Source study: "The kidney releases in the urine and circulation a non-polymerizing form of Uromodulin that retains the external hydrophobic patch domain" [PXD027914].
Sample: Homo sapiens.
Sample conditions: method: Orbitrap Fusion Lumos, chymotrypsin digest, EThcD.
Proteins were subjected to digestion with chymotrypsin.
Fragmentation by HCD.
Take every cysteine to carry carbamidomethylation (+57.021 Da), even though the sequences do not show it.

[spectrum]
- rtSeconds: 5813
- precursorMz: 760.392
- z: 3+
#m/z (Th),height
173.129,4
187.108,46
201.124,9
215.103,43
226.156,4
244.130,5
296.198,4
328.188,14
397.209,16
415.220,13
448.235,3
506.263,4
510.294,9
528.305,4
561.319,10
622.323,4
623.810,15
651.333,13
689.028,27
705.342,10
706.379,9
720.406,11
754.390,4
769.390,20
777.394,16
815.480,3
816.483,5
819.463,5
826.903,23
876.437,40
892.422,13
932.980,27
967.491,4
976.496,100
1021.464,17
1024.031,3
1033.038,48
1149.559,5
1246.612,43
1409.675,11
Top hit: DVISLVDKYPKEDSEIRCL
Confidence: confident, 99%
Also possible: n/a
Mods: only the fixed ones; Chemical formula: C99H163N25O34S; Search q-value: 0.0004; Protein match: Ketohexokinase (KHK, P50053); Position in protein: 15-33; Observed mass: 2278.154 Da; Residues whose order the peaks leave open: D1-V2, S14-E15, R17-L19
Matched peaks: y3 at 448.24 | y4 at 561.32 | y6 at 777.39 | y7 at 892.42 | y8 at 1021.46 | y9 at 1149.56 | y10 at 1246.61 | y10 2+ at 623.81 | y11 at 1409.68 | y11 2+ at 705.34 | y12 2+ at 769.39 | y13 2+ at 826.90 | y14 2+ at 876.44 | y15 2+ at 932.98 | y16 2+ at 976.50 | y16 3+ at 651.33 | y17 2+ at 1033.04 | y17 3+ at 689.03 | b2 at 215.10 | b3 at 328.19 | b4 at 415.22 | b5 at 528.31 | y16-H2O 2+ at 967.49 | y17-H2O 2+ at 1024.03 | b4-H2O at 397.21 | b5-H2O at 510.29 | a2 at 187.11 | parent-H2O 3+ at 754.39 | int IS-CO at 173.13 | int IS at 201.12 | int PK at 226.16 | int DK at 244.13 | int VDKY at 506.26